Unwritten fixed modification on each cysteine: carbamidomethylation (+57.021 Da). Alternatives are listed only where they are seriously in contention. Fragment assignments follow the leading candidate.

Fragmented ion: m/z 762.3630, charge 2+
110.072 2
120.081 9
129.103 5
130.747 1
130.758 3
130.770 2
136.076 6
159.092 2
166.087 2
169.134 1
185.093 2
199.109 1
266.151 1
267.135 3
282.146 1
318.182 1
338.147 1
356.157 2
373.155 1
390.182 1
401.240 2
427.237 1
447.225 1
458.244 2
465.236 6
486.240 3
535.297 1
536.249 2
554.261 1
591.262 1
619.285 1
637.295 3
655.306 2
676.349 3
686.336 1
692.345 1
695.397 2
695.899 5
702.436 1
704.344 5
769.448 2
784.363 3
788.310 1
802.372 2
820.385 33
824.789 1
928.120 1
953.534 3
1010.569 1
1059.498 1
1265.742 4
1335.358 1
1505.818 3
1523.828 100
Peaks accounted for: immonium F = 120.081, y1 = 166.087, y2 = 267.135, PGGGS internal = 356.157, PSMG internal = 373.155, y4-H2O = 447.225, y4 = 465.236, PSMGL internal = 486.240, b6 = 591.262, a7 = 676.349, b7-H2O = 686.336, b7 = 704.344, y9-H2O = 802.372, y9 = 820.385, b12 = 1059.498
Candidates, best first:
1. FAPSMGLPGGGSPTTF	probable
Elemental formula: C69H102N16O21S | Calculated monoisotopic mass: 1522.7126 Da | Error: -0.8 ppm | Intensity explained: 30% | Backbone bonds with an ion: 5 of 15 | Order not fixed by the main ion series: F1-G6, P8-S12, P13-T14

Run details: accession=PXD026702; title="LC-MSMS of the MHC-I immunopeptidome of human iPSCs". Sample: Homo sapiens. Experimental condition: strain: Fibro-iPSC; material: cells; treatment: untreated; extract: MHC class I immunoprecipitation (W6/32). The peptides went into the measurement without being digested by a protease. The peptides were measured on Q Exactive HF.